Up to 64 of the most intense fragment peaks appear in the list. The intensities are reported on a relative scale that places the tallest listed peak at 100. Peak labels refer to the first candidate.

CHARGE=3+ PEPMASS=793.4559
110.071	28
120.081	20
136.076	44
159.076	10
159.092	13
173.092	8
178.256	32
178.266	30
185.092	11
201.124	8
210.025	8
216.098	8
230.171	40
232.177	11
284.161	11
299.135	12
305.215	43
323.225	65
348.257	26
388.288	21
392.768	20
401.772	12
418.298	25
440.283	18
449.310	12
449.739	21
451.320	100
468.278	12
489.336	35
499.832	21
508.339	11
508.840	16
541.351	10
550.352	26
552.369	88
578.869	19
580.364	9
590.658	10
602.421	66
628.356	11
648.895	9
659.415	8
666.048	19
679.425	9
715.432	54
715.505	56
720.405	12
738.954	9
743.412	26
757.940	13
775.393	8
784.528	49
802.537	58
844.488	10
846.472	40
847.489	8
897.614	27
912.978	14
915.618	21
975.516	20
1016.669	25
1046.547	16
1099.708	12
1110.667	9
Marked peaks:
451.320,y1 +K[+304.2071]
552.369,y2 +T
715.432,y3 +Y
846.472,y4 +M
975.516,y5 +E
1046.547,y6 +A
418.298,b1 +[+304.2071]-L
489.336,b2 +A
602.421,b3 +L
715.505,b4 +L
802.537,b5 +S
915.618,b6 +L
1016.669,b7 +T
784.528,b5-H2O
897.614,b6-H2O
1099.708,b8-H2O
159.076,internal TG
173.092,internal TA
201.124,internal LS
216.098,internal TGG
136.076,Y immonium
305.215,whole tag
Potential peptides:
  [+304.2071]-LALLSLTTGGTAEMYTK[+304.2071], 99%
Modified residues: a TMTpro tag on the N-terminus and a TMTpro tag on K17
Calculated monoisotopic mass: 2377.3424 Da
Precursor mass error: +1.5 ppm
Intensity explained: 53%
Bonds covered: 13 of 16
Observed mass: 2377.346 Da

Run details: The sample is from Mus musculus. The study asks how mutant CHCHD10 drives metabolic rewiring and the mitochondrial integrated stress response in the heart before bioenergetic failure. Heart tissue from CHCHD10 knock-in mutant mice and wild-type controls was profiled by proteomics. The sample: material: heart. The peptides result from digestion with trypsin. The measurements used Orbitrap Fusion Lumos as the mass spectrometer and HCD for fragmentation.